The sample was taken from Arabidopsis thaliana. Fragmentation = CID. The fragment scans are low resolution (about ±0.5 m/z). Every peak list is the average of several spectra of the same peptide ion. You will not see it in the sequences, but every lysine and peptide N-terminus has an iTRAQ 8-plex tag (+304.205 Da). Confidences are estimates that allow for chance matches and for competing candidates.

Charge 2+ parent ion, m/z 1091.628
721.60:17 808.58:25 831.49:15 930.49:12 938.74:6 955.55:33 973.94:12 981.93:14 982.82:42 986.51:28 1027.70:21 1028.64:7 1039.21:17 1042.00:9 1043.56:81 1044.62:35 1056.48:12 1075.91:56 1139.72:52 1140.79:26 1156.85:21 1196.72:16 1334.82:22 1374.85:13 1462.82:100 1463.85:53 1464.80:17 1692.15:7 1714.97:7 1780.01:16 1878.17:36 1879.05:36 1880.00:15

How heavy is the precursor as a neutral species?
Result 2181.241 Da; calc: (m/z − 1.00728) × 2.

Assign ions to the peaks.
986.51  y(6)
1043.56  y(7) +G
1156.85  y(8) +I
1374.85  y(10) +FA
1692.15  y(13) +GLF
808.58  b(5)
955.55  b(6) +F
1139.72  b(8) +AI
1196.72  b(9) +G
1462.82  b(11) +HE
831.49  y(5)-H2O
1714.97  b(14)-NH3
1044.62  y(7) isotope
1140.79  b(8) isotope
1463.85  b(11) isotope

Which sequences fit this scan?
VSGLFFAIGHEPATK [confident]

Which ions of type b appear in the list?
b5, b6, b8, b9 and b11.

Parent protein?
Thioredoxin reductase 1, mitochondrial (NTR1, Q39243), residues 290 to 304 (shared; other genes: 1).